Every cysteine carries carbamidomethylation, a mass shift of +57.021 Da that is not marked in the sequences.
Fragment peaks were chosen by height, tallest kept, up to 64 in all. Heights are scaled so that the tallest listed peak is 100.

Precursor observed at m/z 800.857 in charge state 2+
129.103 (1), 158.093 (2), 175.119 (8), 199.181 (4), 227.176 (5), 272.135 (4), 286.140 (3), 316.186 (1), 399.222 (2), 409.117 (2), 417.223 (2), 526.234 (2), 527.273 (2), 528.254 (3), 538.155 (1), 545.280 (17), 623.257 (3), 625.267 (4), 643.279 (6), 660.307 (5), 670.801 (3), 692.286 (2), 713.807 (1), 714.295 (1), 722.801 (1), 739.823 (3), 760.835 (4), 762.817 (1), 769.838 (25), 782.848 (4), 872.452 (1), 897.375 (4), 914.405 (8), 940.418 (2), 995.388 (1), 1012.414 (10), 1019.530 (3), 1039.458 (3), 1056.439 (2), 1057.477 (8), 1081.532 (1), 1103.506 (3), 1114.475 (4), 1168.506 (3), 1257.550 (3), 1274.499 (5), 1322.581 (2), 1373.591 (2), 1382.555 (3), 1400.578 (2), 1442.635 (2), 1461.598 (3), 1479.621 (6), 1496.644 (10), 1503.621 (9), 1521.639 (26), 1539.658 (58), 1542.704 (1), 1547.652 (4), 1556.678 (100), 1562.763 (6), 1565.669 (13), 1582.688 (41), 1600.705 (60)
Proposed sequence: NAGTAEFLVDQQNR with a potassium ion in place of a proton (+37.956 Da); the site is not settled [tentative, 40%] or anything else [tentative, 60%]
Assigned peaks:
- a2, 158.093
- y1, 175.119
- y2-NH3, 272.135
- y3, 417.223
- y4-H2O, 527.273
- y4-NH3, 528.254
- y4, 545.280
- y5-NH3, 643.279
- y5, 660.307
- y11-H2O(2+), 670.801
- y7, 872.452
- y8, 1019.530
- b10, 1056.439
- y9-H2O, 1168.506
- y10, 1257.550
- precursor, 1600.705

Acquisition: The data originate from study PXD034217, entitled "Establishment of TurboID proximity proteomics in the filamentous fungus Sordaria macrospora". Source organism: Sordaria macrospora. Conditions of this sample: material: mycelium; medium: Sordaria Westergaard's medium with 50 nM biotin and 40 mg/L arginine; time: 4 days growth; treatment: biotin boost 10 µM, 30 min; extract: biotin affinity purification (Strep-Tactin). Digest: trypsin. The instrument used was Q Exactive HF. Note that fragments of known charge are reported as if singly charged.